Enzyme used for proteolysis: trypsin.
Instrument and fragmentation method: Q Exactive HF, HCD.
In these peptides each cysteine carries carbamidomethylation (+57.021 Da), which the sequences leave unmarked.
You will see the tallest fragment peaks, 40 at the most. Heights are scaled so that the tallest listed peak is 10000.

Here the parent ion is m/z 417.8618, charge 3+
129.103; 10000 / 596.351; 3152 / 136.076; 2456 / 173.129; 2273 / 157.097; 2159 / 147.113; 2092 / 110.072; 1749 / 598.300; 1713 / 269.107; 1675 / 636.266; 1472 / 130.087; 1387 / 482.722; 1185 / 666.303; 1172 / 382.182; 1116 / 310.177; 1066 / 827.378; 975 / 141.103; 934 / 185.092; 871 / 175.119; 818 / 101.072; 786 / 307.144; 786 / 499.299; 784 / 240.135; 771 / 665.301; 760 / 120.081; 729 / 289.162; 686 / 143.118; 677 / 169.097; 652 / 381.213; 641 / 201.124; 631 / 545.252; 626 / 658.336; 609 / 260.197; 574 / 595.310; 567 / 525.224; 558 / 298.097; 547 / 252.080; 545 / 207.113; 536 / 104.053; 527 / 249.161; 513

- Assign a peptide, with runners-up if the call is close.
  {"GVMHEDTTAYK": "99%"}

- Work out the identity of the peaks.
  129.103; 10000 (a_2+) / 596.351; 3152 (?) / 136.076; 2456 (Y immonium) / 173.129; 2273 (?) / 157.097; 2159 (b_2+) / 147.113; 2092 (y_1+) / 110.072; 1749 (H immonium) / 598.300; 1713 (?) / 269.107; 1675 (int. MH) / 636.266; 1472 (?) / 130.087; 1387 (y_1-NH3+) / 482.722; 1185 (y_8++) / 666.303; 1172 (?) / 382.182; 1116 (?) / 310.177; 1066 (y_2+) / 827.378; 975 (y_7+) / 141.103; 934 (?) / 185.092; 871 (?) / 175.119; 818 (?) / 101.072; 786 (?) / 307.144; 786 (?) / 499.299; 784 (?) / 240.135; 771 (?) / 665.301; 760 (?) / 120.081; 729 (?) / 289.162; 686 (?) / 143.118; 677 (?) / 169.097; 652 (?) / 381.213; 641 (y_3+) / 201.124; 631 (?) / 545.252; 626 (?) / 658.336; 609 (?) / 260.197; 574 (?) / 595.310; 567 (?) / 525.224; 558 (?) / 298.097; 547 (?) / 252.080; 545 (?) / 207.113; 536 (?) / 104.053; 527 (M immonium) / 249.161; 513 (?)